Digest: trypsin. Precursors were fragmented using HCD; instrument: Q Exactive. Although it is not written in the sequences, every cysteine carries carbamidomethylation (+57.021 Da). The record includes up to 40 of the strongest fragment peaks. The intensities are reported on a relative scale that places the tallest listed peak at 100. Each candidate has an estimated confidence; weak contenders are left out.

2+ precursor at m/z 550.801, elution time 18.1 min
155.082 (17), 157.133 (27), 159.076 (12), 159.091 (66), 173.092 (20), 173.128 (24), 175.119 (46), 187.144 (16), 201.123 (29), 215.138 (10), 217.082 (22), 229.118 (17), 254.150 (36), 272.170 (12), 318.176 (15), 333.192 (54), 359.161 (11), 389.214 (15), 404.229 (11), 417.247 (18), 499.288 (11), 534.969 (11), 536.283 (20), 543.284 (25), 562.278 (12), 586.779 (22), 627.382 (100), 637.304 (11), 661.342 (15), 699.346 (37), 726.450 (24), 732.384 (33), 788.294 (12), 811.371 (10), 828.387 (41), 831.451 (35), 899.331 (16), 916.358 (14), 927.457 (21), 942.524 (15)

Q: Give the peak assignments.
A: 318.176: y3; 417.247: y4; 627.382: y6; 726.450: y7; 942.524: y9; 159.076: b2

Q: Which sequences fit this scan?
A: ASSEVPLVGNK
Confidence: 0.99

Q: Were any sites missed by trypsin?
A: It has none.